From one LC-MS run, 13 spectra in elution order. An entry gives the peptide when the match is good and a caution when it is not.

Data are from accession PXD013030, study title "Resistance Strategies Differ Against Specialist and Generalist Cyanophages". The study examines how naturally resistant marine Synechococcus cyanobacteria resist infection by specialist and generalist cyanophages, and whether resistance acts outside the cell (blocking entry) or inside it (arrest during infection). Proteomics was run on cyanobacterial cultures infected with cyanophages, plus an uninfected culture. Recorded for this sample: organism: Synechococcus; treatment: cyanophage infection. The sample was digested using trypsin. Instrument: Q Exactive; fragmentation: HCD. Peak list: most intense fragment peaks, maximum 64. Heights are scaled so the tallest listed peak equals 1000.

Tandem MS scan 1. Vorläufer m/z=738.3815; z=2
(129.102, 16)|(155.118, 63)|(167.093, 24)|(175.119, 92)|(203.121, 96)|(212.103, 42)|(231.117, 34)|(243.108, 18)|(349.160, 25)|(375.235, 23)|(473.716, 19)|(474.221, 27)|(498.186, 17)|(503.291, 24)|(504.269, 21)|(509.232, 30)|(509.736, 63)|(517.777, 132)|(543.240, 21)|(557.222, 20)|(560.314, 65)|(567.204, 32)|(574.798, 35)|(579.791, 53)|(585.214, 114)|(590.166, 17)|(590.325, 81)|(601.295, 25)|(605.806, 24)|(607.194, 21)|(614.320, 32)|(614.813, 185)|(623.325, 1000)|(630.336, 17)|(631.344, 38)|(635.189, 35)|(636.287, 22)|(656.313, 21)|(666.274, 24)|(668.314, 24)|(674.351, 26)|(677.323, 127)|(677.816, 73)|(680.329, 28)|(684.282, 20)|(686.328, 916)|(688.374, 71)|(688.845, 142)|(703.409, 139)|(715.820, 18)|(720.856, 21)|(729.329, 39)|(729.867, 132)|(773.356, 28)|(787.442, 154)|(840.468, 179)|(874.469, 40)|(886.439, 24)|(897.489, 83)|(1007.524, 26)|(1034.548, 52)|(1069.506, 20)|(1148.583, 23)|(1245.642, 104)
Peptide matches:
- VMPNH(cam)HLSQTVR: likely, 70%
- VMPNHH(cam)LSQTVR: long shot, 5%
What each peak is, taking the likeliest candidate: y1 = 175.119, a2 = 203.121, int PN = 212.103, b2 = 231.117, y3 = 375.235, y4 = 503.291, y8(2+) = 517.777, int PNH(cam)H = 543.240, y9(2+) = 574.798, y5 = 590.325, y10-H2O(2+) = 614.320, y10-NH3(2+) = 614.813, y10(2+) = 623.325, b5 = 636.287, y11-NH3(2+) = 680.329, y11(2+) = 688.845, y6 = 703.409, prec-NH3(2+) = 729.867, b6 = 773.356, y7 = 840.468, b7 = 886.439, y8 = 1034.548, y9 = 1148.583, y10 = 1245.642

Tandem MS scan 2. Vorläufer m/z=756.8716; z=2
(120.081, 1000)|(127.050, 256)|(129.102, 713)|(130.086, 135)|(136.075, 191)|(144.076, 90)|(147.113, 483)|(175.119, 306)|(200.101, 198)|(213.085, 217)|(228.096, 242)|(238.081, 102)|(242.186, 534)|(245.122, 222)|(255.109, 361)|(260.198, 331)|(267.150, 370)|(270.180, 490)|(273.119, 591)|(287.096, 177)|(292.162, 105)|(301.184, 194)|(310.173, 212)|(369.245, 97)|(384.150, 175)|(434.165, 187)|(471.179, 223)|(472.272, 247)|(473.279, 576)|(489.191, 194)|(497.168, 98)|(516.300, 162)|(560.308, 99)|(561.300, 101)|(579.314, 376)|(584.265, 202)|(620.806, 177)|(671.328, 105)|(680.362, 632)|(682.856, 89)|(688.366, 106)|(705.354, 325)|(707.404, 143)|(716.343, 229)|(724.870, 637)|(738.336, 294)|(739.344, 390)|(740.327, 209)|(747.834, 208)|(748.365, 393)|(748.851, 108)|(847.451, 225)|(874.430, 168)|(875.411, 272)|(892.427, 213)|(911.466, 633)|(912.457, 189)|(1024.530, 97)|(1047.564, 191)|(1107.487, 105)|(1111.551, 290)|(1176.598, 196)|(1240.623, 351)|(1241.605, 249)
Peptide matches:
- (cam)-NTESLGM(ox)KPTAYK: very likely, 85%
Molecular formula: C64H105N17O23S
Cleavages seen: 8 of 12
Order not shown by the fragments: E3-S4, G6-M7, P9-A11
What each peak is: y1-H2O = 129.102, y1-NH3 = 130.086, Imm-Y = 136.075, a1 = 144.076, y1 = 147.113, a2 = 245.122, b2-H2O = 255.109, b2 = 273.119, y2-H2O = 292.162, y2 = 310.173, b3-H2O = 384.150, b4-H2O = 471.179, b4 = 489.191, y5-H2O = 561.300, y5 = 579.314, b5-H2O = 584.265, y11(2+) = 620.806, y12(2+) = 671.328, y6 = 707.404, prec-CH4SO(2+) = 724.870, prec-NH3(2+) = 748.365, y8 = 911.466, y9 = 1024.530, y11 = 1240.623

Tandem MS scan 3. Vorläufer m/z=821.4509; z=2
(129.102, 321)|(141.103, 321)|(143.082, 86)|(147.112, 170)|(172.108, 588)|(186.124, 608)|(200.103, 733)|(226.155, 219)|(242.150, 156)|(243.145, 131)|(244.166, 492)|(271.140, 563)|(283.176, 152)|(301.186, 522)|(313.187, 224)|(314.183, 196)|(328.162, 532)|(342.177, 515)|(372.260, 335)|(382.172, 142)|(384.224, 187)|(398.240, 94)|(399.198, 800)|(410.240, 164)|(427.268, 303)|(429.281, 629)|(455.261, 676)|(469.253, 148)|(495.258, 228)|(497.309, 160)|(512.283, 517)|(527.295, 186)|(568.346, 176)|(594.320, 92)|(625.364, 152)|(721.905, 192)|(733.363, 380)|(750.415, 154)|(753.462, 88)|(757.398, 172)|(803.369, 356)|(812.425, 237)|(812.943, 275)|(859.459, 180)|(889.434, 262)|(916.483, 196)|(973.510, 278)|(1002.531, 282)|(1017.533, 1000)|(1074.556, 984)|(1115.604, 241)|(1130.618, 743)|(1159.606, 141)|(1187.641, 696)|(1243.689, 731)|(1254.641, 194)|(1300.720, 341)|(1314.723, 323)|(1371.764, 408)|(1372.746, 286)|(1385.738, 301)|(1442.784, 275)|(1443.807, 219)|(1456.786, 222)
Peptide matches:
- (cam)-AAAGALITNTNSQPKK: toss-up, 60%
- (cam)-AAAGALITNTNSQKPK: long shot, 10%
What each peak is, taking the likeliest candidate: y1-H2O = 129.102, y1 = 147.112, a2 = 172.108, b2 = 200.103, int GAL = 242.150, a3 = 243.145, b3 = 271.140, int AGAL = 313.187, b4 = 328.162, y3 = 372.260, b5 = 399.198, b6 = 512.283, b7 = 625.364, y14(2+) = 721.905, prec-NH3(2+) = 812.943, y8 = 916.483, y9 = 1017.533, y10 = 1130.618, y11 = 1243.689, y12 = 1314.723, y13 = 1371.764, y14 = 1442.784

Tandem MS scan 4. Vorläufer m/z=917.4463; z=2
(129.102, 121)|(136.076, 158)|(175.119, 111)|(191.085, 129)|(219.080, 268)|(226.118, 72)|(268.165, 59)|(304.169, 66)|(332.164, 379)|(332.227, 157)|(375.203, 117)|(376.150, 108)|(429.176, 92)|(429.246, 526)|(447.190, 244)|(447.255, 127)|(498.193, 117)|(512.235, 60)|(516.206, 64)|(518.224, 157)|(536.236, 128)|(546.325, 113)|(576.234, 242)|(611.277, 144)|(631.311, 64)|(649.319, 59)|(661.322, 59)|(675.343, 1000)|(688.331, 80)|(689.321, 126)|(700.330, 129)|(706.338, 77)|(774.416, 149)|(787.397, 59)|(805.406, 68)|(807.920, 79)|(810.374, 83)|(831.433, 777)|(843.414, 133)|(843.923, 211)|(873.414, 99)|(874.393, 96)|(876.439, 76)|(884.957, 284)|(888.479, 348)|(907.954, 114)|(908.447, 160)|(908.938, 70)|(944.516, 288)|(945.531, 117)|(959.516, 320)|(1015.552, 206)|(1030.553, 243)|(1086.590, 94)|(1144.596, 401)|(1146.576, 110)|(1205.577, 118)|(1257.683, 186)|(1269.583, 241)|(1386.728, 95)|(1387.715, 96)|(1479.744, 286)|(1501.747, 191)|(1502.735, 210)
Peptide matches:
- M(ox)AIDEINAAGGVEVDGKK via the M+1 peak: very likely, 90%
Molecular formula: C76H129N21O29S
Cleavages seen: 11 of 17
Order not shown by the fragments: M1-A2, G10-E13, G16-K18
What each peak is: y1-H2O = 129.102, a2 = 191.085, b2 = 219.080, b3-CH4SO = 268.165, a3 = 304.169, b3 = 332.164, y3 = 332.227, b4-H2O = 429.176, y4-H2O = 429.246, b4 = 447.190, y4 = 447.255, b5-CH4SO = 512.235, y5 = 546.325, b5 = 576.234, a6 = 661.322, b6 = 689.321, y16(2+) = 807.920, b8 = 874.393, prec-CH4SO(2+) = 884.957, y9 = 888.479, prec-H2O(2+) = 907.954, prec-NH3(2+) = 908.447, y10 = 959.516, y11 = 1030.553, y12 = 1144.596, y13 = 1257.683, b13-H2O = 1269.583, y14 = 1386.728, y15 = 1501.747

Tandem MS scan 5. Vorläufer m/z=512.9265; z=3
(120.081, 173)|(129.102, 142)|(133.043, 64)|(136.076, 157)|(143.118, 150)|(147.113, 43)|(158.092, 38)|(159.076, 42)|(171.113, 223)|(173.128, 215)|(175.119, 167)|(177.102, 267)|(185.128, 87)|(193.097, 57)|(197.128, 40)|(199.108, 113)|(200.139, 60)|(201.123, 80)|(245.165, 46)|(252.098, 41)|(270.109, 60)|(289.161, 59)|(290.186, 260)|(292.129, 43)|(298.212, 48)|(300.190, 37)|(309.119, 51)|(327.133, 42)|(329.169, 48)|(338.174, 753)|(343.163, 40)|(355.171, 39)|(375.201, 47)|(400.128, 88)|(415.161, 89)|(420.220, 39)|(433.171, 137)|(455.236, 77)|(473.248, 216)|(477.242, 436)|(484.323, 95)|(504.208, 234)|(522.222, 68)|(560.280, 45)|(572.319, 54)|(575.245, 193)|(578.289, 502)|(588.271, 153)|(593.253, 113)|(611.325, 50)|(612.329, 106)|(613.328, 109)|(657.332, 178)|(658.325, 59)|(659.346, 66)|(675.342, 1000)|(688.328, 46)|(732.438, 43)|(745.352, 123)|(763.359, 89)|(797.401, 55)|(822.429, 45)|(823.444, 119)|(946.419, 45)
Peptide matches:
- (cam)-ETYAALGVPTGSASR: toss-up, 55%
- E(cam)TYAALGVPTGSASR: long shot, 15%
What each peak is, taking the likeliest candidate: Imm-Y = 136.076, int LG-CO = 143.118, y1-NH3 = 158.092, a1 = 159.076, int LG = 171.113, y1 = 175.119, int AL = 185.128, int VP = 197.128, int PT = 199.108, b2-H2O = 270.109, y7-H2O(2+) = 329.169, y7(2+) = 338.174, int PTGS = 343.163, y4 = 420.220, b3-H2O = 433.171, y5 = 477.242, b4-H2O = 504.208, b4 = 522.222, y6-H2O = 560.280, b5-H2O = 575.245, y6 = 578.289, b5 = 593.253, y7-H2O = 657.332, y7 = 675.342, b6-H2O = 688.328, b7-H2O = 745.352, b7 = 763.359

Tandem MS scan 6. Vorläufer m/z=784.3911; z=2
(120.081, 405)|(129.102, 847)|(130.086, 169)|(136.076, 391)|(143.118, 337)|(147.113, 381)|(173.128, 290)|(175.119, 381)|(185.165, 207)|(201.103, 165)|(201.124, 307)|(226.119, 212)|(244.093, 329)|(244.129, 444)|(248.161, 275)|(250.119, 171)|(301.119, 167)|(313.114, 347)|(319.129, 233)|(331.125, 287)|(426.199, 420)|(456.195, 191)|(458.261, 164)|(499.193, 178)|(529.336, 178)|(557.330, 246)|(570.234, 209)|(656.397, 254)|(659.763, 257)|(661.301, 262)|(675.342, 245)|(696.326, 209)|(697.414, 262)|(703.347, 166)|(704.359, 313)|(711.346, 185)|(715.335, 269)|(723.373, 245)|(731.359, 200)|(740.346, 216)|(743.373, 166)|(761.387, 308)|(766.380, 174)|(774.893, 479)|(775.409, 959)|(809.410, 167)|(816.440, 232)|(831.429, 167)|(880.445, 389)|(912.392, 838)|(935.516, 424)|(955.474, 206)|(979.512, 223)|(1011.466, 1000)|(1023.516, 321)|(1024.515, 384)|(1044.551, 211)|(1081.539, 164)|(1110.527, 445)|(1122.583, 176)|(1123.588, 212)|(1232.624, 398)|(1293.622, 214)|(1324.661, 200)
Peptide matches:
- KDTLVVGDDTFT(fo)TK: toss-up, 45%
- KDTLVVGDDT(fo)FTTK: toss-up, 40%
What each peak is, taking the likeliest candidate: Imm-F = 120.081, y1-H2O = 129.102, y1-NH3 = 130.086, y1 = 147.113, b2-H2O = 226.119, b2 = 244.129, y2 = 248.161, b4 = 458.261, a5 = 529.336, b5 = 557.330, b6 = 656.397, b13(2+) = 711.346, y6 = 740.346, y8 = 912.392, y9 = 1011.466, y10 = 1110.527, y12 = 1324.661

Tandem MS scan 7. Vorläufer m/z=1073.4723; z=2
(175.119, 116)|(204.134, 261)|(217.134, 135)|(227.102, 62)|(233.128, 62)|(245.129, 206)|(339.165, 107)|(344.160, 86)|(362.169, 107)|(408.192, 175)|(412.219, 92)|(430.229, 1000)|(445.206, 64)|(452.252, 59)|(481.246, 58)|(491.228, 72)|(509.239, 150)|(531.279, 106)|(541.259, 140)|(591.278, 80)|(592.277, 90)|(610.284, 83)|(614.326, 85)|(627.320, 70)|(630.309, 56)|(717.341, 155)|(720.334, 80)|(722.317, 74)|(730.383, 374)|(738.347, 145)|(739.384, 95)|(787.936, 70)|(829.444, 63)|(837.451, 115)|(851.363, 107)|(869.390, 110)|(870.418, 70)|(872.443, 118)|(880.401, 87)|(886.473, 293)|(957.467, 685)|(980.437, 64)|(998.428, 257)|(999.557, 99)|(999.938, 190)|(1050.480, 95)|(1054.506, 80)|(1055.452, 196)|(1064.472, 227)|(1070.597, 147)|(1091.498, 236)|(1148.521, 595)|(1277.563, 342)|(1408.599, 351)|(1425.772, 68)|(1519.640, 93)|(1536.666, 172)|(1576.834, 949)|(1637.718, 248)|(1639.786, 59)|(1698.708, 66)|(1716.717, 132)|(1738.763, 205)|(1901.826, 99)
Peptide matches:
- FPYTTQMEGPNYSAT(fo)PEGK: toss-up, 45%
- FPYTTQMEGPNYS(fo)ATPEGK: long shot, 30%
What each peak is, taking the likeliest candidate: y2 = 204.134, a2 = 217.134, int T(fo)P = 227.102, b2 = 245.129, int PYT-H2O = 344.160, int PYT = 362.169, b3 = 408.192, y4-H2O = 412.219, y4 = 430.229, a4 = 481.246, b4-H2O = 491.228, b4 = 509.239, y5-H2O = 541.259, int PYTTQ = 591.278, b5-H2O = 592.277, b5 = 610.284, y6 = 630.309, y7 = 717.341, b6-H2O = 720.334, int PYTTQM = 722.317, b6 = 738.347, b7 = 869.390, y8 = 880.401, b8 = 998.428, y18(2+) = 999.938, b9 = 1055.452, prec-H2O(2+) = 1064.472, y10 = 1091.498, y11 = 1148.521, y12 = 1277.563, y13 = 1408.599, y14-NH3 = 1519.640, y14 = 1536.666, y15 = 1637.718, b15-H2O = 1698.708, b15 = 1716.717, y16 = 1738.763, y17 = 1901.826

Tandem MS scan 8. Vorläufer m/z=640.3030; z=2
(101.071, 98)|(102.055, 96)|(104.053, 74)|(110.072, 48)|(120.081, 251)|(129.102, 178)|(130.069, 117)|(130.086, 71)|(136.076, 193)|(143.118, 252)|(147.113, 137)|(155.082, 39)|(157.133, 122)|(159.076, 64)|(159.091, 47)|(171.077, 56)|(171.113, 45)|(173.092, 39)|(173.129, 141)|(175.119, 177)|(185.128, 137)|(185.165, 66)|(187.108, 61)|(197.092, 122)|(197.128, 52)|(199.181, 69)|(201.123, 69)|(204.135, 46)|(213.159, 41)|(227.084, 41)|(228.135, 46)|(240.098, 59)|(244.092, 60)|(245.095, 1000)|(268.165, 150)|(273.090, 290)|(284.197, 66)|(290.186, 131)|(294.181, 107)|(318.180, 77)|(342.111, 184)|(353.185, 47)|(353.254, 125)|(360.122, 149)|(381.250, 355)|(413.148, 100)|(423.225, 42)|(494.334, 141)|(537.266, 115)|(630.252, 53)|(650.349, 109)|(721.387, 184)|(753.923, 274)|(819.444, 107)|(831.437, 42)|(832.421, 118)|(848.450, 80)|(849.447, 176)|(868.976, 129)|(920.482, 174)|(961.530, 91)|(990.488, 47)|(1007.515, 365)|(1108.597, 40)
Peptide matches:
- (+26)-DMSAQALNEFK: very likely, 85%
Cleavages seen: 9 of 10
Order not shown by the fragments: D1-M2
What each peak is: Imm-Q = 101.071, Imm-E = 102.055, Imm-M = 104.053, Imm-F = 120.081, y1-H2O = 129.102, y1-NH3 = 130.086, y1 = 147.113, int AL-CO = 157.133, int SA = 159.076, int AL = 185.128, int LN = 228.135, int NE = 244.092, a2 = 245.095, b2 = 273.090, y2 = 294.181, b3-H2O = 342.111, b3 = 360.122, b4-H2O = 413.148, y3 = 423.225, y4 = 537.266, b6 = 630.252, y5 = 650.349, y6 = 721.387, y7-H2O = 831.437, y7-NH3 = 832.421, y7 = 849.447, y8 = 920.482, y9-NH3 = 990.488, y9 = 1007.515

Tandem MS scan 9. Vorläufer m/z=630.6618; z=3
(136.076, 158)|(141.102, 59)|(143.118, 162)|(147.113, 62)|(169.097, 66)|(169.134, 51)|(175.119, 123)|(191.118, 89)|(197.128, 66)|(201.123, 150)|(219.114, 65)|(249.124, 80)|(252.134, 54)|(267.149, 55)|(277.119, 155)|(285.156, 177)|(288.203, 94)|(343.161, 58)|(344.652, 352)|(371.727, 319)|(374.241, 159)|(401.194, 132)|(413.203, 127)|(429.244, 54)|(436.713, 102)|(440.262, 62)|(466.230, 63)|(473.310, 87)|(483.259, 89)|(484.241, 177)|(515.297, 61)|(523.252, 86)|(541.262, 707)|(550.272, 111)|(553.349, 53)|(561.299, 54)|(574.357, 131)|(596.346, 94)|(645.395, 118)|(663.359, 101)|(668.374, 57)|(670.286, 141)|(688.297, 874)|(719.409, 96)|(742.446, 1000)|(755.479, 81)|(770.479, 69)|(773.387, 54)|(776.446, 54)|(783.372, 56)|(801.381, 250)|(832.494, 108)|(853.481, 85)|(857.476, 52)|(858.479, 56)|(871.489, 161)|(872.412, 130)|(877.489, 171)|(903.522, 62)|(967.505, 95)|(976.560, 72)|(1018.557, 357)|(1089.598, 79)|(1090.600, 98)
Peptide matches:
- (+26)-LGTDAGM(ox)LAFEPATVNIK: likely, 80%
What each peak is: int PA-CO = 141.102, y1 = 147.113, int PA = 169.097, a2 = 169.134, int AF-CO = 191.118, b2 = 197.128, int TV = 201.123, int AF = 219.114, int FE-CO = 249.124, int FE = 277.119, y7(2+) = 371.727, y3 = 374.241, b4 = 413.203, b5-H2O = 466.230, y4 = 473.310, int PATVN = 483.259, b5 = 484.241, b6-H2O = 523.252, b6 = 541.262, y5 = 574.357, y6 = 645.395, b7-H2O = 670.286, b7 = 688.297, y7 = 742.446, a8 = 773.387, b8-H2O = 783.372, b8 = 801.381, y8-H2O = 853.481, y8 = 871.489, b9 = 872.412, y9 = 1018.557, y10 = 1089.598, y10+i = 1090.600

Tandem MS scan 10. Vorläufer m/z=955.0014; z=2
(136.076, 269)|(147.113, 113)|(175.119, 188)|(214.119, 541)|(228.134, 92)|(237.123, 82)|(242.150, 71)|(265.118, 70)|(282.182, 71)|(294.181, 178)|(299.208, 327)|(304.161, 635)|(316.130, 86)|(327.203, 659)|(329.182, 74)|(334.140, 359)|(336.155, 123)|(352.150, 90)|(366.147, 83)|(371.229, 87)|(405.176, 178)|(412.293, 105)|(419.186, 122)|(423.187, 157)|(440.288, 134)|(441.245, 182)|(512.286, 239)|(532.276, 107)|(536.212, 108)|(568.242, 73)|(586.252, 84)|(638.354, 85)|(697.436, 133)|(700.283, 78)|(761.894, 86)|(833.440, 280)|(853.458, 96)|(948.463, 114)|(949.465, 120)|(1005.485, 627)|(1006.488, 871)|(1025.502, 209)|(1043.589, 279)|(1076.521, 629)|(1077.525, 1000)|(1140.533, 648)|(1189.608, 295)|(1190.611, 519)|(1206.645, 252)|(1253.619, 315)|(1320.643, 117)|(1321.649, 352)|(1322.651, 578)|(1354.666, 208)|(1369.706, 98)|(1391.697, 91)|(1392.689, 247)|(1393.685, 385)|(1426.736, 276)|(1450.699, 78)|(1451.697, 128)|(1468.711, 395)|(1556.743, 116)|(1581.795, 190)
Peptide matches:
- GGVIINTLN(deam)GDQNVAFFK via the M+1 peak: very likely, 90%
Molecular formula: C86H134N22O27
Cleavages seen: 12 of 17
Order not shown by the fragments: G1-V3, G10-D11, Q12-V14
What each peak is: y1 = 147.113, b3 = 214.119, y2 = 294.181, a4 = 299.208, b4 = 327.203, int INT = 329.182, a5 = 412.293, b5 = 440.288, y3 = 441.245, y4 = 512.286, b7-NH3 = 638.354, y7 = 853.458, y9 = 1025.502, y10 = 1140.533, y11 = 1253.619, y12 = 1354.666, y13 = 1468.711, y14 = 1581.795

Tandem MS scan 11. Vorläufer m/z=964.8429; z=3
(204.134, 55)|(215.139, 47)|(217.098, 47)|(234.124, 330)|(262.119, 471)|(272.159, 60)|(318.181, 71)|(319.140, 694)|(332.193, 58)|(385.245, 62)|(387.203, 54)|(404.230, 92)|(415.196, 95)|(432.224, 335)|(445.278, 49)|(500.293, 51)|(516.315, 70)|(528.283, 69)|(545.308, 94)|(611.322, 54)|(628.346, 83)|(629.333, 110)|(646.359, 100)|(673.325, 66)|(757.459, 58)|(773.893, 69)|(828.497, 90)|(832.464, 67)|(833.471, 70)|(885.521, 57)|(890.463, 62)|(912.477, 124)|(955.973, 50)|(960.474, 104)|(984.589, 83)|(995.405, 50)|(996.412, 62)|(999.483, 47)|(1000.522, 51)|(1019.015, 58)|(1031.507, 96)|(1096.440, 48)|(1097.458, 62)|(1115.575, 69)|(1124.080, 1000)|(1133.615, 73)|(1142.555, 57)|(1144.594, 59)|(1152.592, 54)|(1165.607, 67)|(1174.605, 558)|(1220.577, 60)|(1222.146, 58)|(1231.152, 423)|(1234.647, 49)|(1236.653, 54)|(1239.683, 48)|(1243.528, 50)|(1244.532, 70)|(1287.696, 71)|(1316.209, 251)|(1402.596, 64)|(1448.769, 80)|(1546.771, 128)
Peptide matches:
- NFGLLTPIEQH(cam)HAETYGVALQALQGK: long shot, 35%
- NFGLLTPIEQHH(cam)AETYGVALQALQGK: long shot, 35%
What each peak is, taking the likeliest candidate: y2 = 204.134, int LT = 215.139, a2 = 234.124, b2 = 262.119, int FGL = 318.181, b3 = 319.140, y3 = 332.193, int GLLT = 385.245, a4 = 404.230, b4-NH3 = 415.196, b4 = 432.224, y4 = 445.278, y5 = 516.315, b5-NH3 = 528.283, b5 = 545.308, b6-H2O = 628.346, b6-NH3 = 629.333, b6 = 646.359, y7 = 757.459, y8 = 828.497, y16(2+) = 890.463, y10 = 984.589, y18(2+) = 1019.015, y20-NH3(2+) = 1115.575, y20(2+) = 1124.080, y21-H2O(2+) = 1165.607, y21(2+) = 1174.605, y22-H2O(2+) = 1222.146, y22(2+) = 1231.152, y23(2+) = 1287.696, y24(2+) = 1316.209, y14 = 1448.769

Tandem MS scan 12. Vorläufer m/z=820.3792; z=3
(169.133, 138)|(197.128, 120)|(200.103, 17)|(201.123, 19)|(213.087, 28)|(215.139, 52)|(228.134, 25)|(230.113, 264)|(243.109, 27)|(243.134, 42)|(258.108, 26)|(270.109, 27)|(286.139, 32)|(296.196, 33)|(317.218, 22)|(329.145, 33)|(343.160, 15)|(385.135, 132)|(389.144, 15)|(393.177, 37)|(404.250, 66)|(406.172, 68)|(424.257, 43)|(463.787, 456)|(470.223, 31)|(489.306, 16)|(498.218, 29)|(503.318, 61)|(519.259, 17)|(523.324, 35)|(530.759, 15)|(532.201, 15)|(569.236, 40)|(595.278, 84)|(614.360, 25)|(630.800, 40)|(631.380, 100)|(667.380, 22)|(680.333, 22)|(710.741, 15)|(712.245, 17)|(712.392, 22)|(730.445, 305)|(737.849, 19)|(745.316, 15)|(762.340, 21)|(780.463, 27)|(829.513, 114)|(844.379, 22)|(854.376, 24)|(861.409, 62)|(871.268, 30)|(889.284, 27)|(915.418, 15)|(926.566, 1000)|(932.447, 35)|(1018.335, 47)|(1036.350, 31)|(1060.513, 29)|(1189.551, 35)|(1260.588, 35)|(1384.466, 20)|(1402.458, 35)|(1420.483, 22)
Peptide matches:
- ELLDSYDFPGDDIPVVQVSGLK plus an iron(III) ion in place of three protons (+52.911 Da), site not determined: very likely, 90%
What each peak is: int PV-CO = 169.133, int PV = 197.128, a2 = 215.139, int VQ = 228.134, b2 = 243.134, int PGD = 270.109, int PVV = 296.196, y3 = 317.218, int PGDD = 385.135, y4 = 404.250, int PVVQ = 424.257, y9(2+) = 463.787, int PGDDI = 498.218, y5 = 503.318, int PVVQV = 523.324, y6 = 631.380, y14(2+) = 712.392, y7 = 730.445, y8 = 829.513, b7-H2O = 871.268, b7 = 889.284, y9 = 926.566, b8-H2O = 1018.335, b8 = 1036.350, b12-H2O = 1402.458, b12 = 1420.483

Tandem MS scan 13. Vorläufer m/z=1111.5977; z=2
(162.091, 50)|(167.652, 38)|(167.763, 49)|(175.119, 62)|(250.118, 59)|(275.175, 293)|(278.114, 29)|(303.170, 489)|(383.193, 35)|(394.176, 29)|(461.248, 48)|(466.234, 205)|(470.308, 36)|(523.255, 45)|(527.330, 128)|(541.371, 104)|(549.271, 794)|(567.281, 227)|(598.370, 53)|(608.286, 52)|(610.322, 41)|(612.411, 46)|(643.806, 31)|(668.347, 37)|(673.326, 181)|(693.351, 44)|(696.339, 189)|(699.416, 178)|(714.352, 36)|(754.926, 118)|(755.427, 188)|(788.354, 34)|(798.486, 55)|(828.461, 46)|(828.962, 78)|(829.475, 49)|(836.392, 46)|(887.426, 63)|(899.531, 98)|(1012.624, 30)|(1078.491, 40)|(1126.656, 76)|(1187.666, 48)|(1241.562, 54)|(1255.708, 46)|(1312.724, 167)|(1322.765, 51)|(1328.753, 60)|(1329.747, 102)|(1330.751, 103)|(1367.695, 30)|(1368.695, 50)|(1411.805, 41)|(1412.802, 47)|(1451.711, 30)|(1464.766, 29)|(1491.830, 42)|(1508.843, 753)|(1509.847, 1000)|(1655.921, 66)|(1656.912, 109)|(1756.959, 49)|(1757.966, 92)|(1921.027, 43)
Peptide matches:
- (+26)-LYYTFPVGENLTVTAGPVVR: very likely, 90%
Cleavages seen: 15 of 19
Order not shown by the fragments: L1-Y2, P6-V7, P17-V19
What each peak is: y1 = 175.119, a2 = 275.175, b2 = 303.170, int PVGE = 383.193, b3 = 466.234, y4 = 470.308, y5 = 527.330, b4-H2O = 549.271, b4 = 567.281, y6 = 598.370, int PVGENL = 610.322, b5-H2O = 696.339, y7 = 699.416, b5 = 714.352, y15(2+) = 754.926, y15(2+)+i = 755.427, y8 = 798.486, y16(2+) = 828.461, y16(2+)+i = 828.962, y9 = 899.531, y10 = 1012.624, y11 = 1126.656, y12 = 1255.708, y13 = 1312.724, y15-NH3 = 1491.830, y15 = 1508.843, y15+i = 1509.847, y16 = 1655.921, y16+i = 1656.912, y17 = 1756.959, y17+i = 1757.966